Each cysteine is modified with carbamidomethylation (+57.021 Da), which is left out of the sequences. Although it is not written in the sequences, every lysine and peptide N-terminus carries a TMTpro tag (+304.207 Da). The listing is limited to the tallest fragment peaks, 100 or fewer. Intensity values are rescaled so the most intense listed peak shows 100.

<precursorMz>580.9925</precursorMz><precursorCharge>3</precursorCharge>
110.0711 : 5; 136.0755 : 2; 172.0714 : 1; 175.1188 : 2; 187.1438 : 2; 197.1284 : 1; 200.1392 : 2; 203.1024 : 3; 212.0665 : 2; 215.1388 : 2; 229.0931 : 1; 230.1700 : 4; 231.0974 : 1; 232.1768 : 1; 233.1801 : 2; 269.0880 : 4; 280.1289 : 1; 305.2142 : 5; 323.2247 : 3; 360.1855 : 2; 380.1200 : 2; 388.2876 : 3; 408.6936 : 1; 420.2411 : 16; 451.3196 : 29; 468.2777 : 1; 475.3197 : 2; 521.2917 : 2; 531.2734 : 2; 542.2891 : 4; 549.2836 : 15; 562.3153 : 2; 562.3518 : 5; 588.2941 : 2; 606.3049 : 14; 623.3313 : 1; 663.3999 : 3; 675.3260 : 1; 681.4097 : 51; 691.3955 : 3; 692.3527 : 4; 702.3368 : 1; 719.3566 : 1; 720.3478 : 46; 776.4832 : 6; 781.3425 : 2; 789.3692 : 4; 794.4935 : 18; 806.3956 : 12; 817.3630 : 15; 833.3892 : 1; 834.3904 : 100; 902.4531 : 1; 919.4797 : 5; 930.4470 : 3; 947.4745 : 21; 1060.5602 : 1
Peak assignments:
| m/z | ion |
|---|---|
| 451.3196 | y1 +K |
| 681.4097 | y3 +TE |
| 794.4935 | y4 +L |
| 420.2411 | b1 +D |
| 549.2836 | b2 +E |
| 606.3049 | b3 +G |
| 720.3478 | b4 +N |
| 834.3904 | b5 +N |
| 947.4745 | b6 +L |
| 1060.5602 | b7 +L |
| 562.3518 | y2-H2O |
| 663.3999 | y3-H2O |
| 776.4832 | y4-H2O |
| 531.2734 | b2-H2O |
| 588.2941 | b3-H2O |
| 702.3368 | b4-H2O |
| 817.3630 | b5-NH3 |
| 930.4470 | b6-NH3 |
| 521.2917 | a2 |
| 692.3527 | a4 |
| 806.3956 | a5 |
| 919.4797 | a6 |
| 172.0714 | int(GN) |
| 187.1438 | int(LT-CO) |
| 197.1284 | int(LT-H2O) |
| 203.1024 | int(TE-CO) |
| 215.1388 | int(LT) |
| 229.0931 | int(NN) |
| 231.0974 | int(TE) |
| 305.2142 | intact tag |
Rank 1: DEGNNLLTEK (near certain, 99%)
Molecular formula: C62[13C]14H127N15[15N]4O26 | Mass error: +0.3 ppm | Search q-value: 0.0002 | Protein: SPARC (Sparc, P16975) | Position in protein: 180-189 | Observed mass: 1739.956 Da

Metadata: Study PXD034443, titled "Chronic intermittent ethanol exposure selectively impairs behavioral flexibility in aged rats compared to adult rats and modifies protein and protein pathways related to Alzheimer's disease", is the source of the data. Sample species: Rattus norvegicus. The sample: material: hippocampus; time: young adult (8 weeks old at start); tmt mix: ethanol gavage and water gavage rats; fraction: 17. The protein sample was treated with trypsin for digestion. Data acquired on Q Exactive HF.